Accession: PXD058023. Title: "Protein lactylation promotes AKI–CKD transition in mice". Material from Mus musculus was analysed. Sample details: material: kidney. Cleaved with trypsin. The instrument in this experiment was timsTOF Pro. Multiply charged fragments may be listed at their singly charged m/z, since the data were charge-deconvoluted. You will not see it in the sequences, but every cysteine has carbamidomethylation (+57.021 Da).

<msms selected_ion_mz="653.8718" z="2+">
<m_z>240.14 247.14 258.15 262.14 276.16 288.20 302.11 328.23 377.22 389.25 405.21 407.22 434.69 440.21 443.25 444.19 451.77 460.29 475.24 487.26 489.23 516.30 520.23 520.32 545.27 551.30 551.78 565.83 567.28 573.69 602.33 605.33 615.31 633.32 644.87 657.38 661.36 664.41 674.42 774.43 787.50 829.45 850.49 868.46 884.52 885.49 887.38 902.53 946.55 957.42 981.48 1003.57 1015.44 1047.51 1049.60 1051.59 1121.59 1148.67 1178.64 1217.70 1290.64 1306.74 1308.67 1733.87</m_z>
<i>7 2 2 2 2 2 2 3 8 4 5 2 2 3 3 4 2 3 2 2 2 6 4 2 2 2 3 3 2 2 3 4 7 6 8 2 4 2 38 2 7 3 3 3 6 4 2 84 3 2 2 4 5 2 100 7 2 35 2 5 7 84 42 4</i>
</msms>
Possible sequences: {"ASVFDLK(+86.04)AITR": "90%"}
Modified residues: hydroxyisobutyrylation on K7
Chemical formula: C59H99N15O18
Calculated mass: 1305.7293 Da
Matched intensity: 76%
Observed mass: 1305.729 Da
Labelled peaks: 240.14: b3-H2O; 258.15: b3; 276.16: y2; 377.22: a4; 389.25: y3; 405.21: b4; 443.25: y7-NH3++; 451.77: y7++; 460.29: y4; 516.30: b9++; 520.23: b5; 565.83: y9-H2O++; 605.33: a6; 615.31: b6-H2O; 633.32: b6; 644.87: precursor-H2O++; 657.38: y5-NH3; 674.42: y5; 787.50: y6; 829.45: b7-H2O; 884.52: y7-H2O; 885.49: y7-NH3; 902.53: y7; 1049.60: y8; 1148.67: y9; 1217.70: y10-H2O; 1306.74: precursor